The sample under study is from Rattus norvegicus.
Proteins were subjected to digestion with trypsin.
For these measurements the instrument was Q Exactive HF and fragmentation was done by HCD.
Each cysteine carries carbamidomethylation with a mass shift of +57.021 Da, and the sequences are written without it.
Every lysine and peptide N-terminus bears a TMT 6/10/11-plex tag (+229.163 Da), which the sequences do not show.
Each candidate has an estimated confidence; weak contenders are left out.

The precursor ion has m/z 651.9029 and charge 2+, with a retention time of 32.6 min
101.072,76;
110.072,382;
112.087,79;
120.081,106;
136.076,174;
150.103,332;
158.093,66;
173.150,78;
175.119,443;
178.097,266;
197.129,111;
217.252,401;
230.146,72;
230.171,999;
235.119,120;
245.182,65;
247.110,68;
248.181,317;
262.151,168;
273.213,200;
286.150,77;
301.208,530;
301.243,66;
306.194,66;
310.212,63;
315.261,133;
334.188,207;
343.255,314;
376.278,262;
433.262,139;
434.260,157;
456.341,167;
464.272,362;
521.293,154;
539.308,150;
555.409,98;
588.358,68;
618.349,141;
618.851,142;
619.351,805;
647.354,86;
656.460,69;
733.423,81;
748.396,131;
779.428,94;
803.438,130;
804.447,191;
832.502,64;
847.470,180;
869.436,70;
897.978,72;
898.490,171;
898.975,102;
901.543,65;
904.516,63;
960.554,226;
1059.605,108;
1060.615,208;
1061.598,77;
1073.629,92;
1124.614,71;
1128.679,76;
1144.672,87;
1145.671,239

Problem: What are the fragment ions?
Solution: 175.119 -> y(1)+ +R | 647.354 -> y(6)+ | 748.396 -> y(7)+ +T | 847.470 -> y(8)+ +V | 960.554 -> y(9)+ +I | 343.255 -> b(1)+ +L | 456.341 -> b(2)+ +I | 555.409 -> b(3)+ +V | 656.460 -> b(4)+ +T | 901.543 -> b(7)+ +GTS | 1128.679 -> b(9)+ +VQ | 158.093 -> y(1)-NH3+ | 286.150 -> y(2)-NH3+ | 315.261 -> a(1)+ | 101.072 -> immonium Q | 112.087 -> immonium R-NH3 | 230.171 -> tag ion

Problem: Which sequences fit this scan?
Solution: LIVTGTSVQR
P(correct): 0.99